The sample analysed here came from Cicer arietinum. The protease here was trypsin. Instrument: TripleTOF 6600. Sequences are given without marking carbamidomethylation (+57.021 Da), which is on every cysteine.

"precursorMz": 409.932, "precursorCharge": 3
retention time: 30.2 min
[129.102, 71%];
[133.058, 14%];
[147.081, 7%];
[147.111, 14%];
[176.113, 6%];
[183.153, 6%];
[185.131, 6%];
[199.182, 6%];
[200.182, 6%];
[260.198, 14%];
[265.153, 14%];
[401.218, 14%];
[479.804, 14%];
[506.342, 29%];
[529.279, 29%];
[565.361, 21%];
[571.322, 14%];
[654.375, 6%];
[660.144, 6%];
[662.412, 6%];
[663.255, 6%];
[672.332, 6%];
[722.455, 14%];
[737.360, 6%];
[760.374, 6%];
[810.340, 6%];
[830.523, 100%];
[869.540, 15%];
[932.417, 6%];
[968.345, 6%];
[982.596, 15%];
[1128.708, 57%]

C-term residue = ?
Lysine (K)

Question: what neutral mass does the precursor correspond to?
Neutral mass = 3 × (m/z − 1.00728) = 1226.774 Da.

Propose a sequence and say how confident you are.
VGLKPGGLFVLK
Confidence in the match: 0.99

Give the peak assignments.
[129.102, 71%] a2;
[133.058, 14%] n/a;
[147.081, 7%] n/a;
[147.111, 14%] y1;
[176.113, 6%] n/a;
[183.153, 6%] n/a;
[185.131, 6%] n/a;
[199.182, 6%] n/a;
[200.182, 6%] n/a;
[260.198, 14%] y2;
[265.153, 14%] n/a;
[401.218, 14%] n/a;
[479.804, 14%] y9^2;
[506.342, 29%] y4;
[529.279, 29%] n/a;
[565.361, 21%] n/a;
[571.322, 14%] internal PGGLFV;
[654.375, 6%] n/a;
[660.144, 6%] n/a;
[662.412, 6%] n/a;
[663.255, 6%] n/a;
[672.332, 6%] n/a;
[722.455, 14%] b8;
[737.360, 6%] n/a;
[760.374, 6%] n/a;
[810.340, 6%] n/a;
[830.523, 100%] y8;
[869.540, 15%] b9;
[932.417, 6%] n/a;
[968.345, 6%] n/a;
[982.596, 15%] n/a;
[1128.708, 57%] y11

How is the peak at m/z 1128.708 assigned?
mz=1128.708; ion=y11; description=the last 11 residues (GLKPGGLFVLK), charge 1+

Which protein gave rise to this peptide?
Alpha N-terminal protein methyltransferase 1 (LOC101504939, A0A1S2YHZ6), residues 222 to 233.

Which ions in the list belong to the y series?
y1, y2, y4, y8, y9 and y11.